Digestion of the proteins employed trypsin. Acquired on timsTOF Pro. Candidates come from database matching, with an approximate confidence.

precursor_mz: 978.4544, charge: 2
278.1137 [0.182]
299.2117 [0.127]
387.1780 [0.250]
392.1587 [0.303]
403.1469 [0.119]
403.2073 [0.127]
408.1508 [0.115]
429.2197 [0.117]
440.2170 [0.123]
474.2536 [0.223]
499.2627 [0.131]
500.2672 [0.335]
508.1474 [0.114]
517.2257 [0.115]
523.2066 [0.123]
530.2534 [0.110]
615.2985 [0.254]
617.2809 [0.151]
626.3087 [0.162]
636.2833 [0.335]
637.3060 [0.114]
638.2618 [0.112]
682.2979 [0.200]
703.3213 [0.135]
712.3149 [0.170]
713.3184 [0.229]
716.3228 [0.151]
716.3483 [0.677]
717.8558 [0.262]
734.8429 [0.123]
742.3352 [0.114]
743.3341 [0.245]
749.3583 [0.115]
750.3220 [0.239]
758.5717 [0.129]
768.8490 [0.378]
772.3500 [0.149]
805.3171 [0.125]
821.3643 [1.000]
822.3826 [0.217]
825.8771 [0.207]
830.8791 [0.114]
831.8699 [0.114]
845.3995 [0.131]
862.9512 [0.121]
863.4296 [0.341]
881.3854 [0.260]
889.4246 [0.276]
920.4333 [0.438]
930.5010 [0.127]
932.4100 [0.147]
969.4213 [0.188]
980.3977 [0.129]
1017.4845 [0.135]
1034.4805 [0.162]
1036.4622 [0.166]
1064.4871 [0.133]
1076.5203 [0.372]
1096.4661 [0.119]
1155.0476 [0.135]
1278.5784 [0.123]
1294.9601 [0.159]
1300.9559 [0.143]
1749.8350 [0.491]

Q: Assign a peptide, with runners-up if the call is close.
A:
1) VTDAIDTFGGGTANLMNVC(cam) (90%)

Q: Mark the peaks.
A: 278.1137 y2; 392.1587 y3; 500.2672 b5; 523.2066 y4; 615.2985 b6; 636.2833 y5; 716.3483 b7; 750.3220 y6; 821.3643 y7; 845.3995 b8-H2O; 863.4296 b8; 920.4333 b9; 969.4213 parent-H2O(2+); 1034.4805 b11; 1036.4622 y10

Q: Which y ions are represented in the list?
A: y2, y3, y4, y5, y6, y7 and y10.